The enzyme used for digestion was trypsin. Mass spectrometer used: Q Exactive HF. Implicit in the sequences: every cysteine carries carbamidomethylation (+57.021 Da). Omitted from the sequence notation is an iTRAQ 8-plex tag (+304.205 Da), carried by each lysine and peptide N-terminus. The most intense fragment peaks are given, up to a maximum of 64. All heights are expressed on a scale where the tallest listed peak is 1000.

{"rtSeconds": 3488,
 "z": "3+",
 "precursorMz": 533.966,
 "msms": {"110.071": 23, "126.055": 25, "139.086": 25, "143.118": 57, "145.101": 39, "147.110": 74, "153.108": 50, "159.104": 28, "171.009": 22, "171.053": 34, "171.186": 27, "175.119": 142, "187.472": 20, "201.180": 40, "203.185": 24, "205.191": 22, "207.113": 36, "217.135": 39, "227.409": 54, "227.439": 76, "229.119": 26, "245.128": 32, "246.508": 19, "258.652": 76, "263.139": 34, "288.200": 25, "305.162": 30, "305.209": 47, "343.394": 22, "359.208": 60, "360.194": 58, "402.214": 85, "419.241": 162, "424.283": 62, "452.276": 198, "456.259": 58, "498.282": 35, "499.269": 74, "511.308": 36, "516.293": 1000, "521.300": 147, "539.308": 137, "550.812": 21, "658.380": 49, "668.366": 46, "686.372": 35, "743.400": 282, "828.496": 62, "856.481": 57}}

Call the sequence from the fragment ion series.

Neutral precursor mass: 1598.876 Da, from m/z 533.966 at charge 3+.

y series | from C-terminus | start H2O + H+ (19.018):
y1 175.119: +156.101 = R
y3 419.241: +244.122 = possibly F + P, or L/I + M (order not shown)
y4 516.293: +97.052 = P
How far from the last y ion to MH+? 1083.59 = residues left unassigned

For the b series, read from the N-terminus and start from a proton (1.007):
b1 452.276: +451.269 = F with the terminal +304.21
b2 539.308: +87.032 = S
b3 686.372: +147.064 = F
b4 743.400: +57.028 = G
b5 856.481: +113.081 = L/I

The complement of y 516.293 lies 228.12 from b 856.481: possibly D + L/I, or E + V (order not shown)

The steps fix FSFGL(228.12 Da)P(244.122 Da)R, where a mass stands for residues that they leave open. Any L could be I.

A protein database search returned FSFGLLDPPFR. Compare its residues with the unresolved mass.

228.12 Da is LD, whose residues add up to 228.111.
244.122 Da is PF, whose residues add up to 244.121.
Calculated mass 1598.876 Da; observed 1598.876 Da.

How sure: 99%
Assigned peaks: 175.119 -> y1, 229.119 -> LD internal, 245.128 -> PF internal, 258.652 -> y4^2, 305.162 -> y2-NH3, 305.209 -> whole tag, 402.214 -> y3-NH3, 419.241 -> y3, 424.283 -> a1, 452.276 -> b1, 498.282 -> y4-H2O, 499.269 -> y4-NH3, 511.308 -> a2, 516.293 -> y4, 521.300 -> b2-H2O, 539.308 -> b2, 658.380 -> a3, 668.366 -> b3-H2O, 686.372 -> b3, 743.400 -> b4, 856.481 -> b5